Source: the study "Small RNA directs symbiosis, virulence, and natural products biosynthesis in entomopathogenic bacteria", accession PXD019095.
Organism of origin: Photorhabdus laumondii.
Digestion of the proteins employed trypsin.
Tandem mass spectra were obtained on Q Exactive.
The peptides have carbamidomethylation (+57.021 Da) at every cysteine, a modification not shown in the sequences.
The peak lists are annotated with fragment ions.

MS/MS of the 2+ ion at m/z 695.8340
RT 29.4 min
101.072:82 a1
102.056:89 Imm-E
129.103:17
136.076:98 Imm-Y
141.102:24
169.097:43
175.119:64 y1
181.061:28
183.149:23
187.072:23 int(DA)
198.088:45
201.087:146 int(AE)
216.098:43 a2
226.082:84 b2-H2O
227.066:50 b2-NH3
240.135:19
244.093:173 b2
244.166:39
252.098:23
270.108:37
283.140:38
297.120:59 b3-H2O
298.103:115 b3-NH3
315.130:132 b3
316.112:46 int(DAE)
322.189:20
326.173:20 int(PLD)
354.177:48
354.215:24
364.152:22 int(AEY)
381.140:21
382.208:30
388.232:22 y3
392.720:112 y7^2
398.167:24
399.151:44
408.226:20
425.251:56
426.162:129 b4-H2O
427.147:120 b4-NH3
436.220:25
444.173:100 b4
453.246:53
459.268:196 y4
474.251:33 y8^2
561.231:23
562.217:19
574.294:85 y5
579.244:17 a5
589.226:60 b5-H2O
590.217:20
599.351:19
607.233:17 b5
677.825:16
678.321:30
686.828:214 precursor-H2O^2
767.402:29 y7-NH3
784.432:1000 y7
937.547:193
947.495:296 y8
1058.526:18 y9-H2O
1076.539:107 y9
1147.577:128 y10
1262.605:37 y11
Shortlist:
1) QDAEYPLDANVR [99%]
Chemical formula: C59H91N17O22; Mass error: +0.7 ppm; Explained intensity: 80%; Bonds covered: 9 of 11; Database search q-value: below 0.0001; Measured neutral mass: 1389.653 Da
Further peaks fit a co-eluting peptide: APANVPIQGGLQPK (2+), giving 169.097 is b2, 240.135 is b3, 244.166 is y2, 354.177 is b4, 453.246 is b5, 599.351 is y6, 937.547 is y9